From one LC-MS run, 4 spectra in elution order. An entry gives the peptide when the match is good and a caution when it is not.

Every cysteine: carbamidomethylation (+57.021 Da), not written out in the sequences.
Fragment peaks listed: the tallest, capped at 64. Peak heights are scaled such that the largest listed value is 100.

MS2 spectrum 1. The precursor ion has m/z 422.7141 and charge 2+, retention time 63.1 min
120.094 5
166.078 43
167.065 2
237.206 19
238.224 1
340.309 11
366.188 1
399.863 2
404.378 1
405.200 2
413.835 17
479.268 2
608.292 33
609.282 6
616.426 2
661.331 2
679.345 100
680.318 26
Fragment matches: 366.19 -> b3, 479.27 -> b4, 608.29 -> b5, 661.33 -> b6-H2O, 679.35 -> b6
Proposed peptide: HLDIEAF
ID confidence: 95%
Observed mass: 843.414 Da

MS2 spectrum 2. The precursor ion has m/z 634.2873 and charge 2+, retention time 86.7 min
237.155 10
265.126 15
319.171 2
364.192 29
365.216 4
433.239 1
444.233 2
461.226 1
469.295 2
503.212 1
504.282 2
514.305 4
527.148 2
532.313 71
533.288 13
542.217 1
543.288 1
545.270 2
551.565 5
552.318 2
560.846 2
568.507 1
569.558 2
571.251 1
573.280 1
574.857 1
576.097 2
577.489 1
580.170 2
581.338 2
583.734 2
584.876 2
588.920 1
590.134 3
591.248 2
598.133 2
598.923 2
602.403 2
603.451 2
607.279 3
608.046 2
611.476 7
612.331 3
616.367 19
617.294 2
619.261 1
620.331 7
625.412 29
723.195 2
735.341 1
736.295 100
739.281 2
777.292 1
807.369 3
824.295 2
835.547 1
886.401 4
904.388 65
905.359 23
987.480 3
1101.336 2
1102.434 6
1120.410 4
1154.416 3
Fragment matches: 265.13 -> b2, 364.19 -> b3, 365.22 -> internal VPAP, 433.24 -> a4, 461.23 -> b4, 736.30 -> y6, 886.40 -> b8, 904.39 -> y8, 987.48 -> b9
Proposed peptide: TYVPAPPCTDF
ID confidence: 99%
Observed mass: 1266.560 Da

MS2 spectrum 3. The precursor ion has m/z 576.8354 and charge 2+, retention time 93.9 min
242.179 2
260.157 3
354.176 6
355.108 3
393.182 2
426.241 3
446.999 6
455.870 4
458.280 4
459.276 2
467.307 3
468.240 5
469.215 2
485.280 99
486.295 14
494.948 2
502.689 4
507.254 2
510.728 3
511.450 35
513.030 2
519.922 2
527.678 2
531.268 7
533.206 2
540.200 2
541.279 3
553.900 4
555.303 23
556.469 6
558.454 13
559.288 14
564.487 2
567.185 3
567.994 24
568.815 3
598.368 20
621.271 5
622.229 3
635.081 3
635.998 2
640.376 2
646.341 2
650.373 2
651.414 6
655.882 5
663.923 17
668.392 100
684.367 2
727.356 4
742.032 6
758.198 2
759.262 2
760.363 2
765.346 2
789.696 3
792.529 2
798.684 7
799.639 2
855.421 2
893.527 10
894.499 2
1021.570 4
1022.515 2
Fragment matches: 260.16 -> y2, 354.18 -> internal PQQ, 468.24 -> y4-NH3, 485.28 -> y4, 555.30 -> b5, 598.37 -> y5, 650.37 -> b6-H2O, 668.39 -> b6, 893.53 -> b8, 1021.57 -> b9, 1022.52 -> y9-NH3
Proposed peptide: LLAQELPQQL
ID confidence: 55%
Close rivals: something unlisted (45%)
Observed mass: 1151.656 Da

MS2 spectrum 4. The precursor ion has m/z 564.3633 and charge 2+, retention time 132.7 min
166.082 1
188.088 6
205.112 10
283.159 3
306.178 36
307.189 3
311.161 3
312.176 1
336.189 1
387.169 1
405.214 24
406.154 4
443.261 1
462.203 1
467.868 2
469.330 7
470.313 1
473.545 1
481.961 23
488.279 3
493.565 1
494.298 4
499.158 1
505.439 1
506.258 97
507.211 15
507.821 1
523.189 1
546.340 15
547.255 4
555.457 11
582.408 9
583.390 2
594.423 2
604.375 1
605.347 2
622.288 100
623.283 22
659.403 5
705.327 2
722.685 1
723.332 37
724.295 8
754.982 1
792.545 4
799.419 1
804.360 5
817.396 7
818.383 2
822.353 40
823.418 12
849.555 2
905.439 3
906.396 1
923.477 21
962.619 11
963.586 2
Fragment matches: 166.08 -> y1, 336.19 -> y3, 469.33 -> b4, 546.34 -> y5, 582.41 -> b5, 659.40 -> y6, 792.55 -> b7, 849.56 -> b8, 962.62 -> b9
Proposed peptide: KLQVLPIGLF
ID confidence: 65%
Close rivals: something unlisted (35%)
Observed mass: 1126.712 Da

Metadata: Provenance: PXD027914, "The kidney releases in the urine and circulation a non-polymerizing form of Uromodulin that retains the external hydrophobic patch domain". This one is from Homo sapiens. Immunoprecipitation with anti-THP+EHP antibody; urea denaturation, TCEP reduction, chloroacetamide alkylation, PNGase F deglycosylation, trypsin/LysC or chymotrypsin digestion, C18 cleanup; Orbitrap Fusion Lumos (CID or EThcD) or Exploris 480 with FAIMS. Conditions of this sample: method: Orbitrap Fusion Lumos, chymotrypsin digest, CID. Enzymatic digestion was performed using chymotrypsin. The fragmentation method was CID.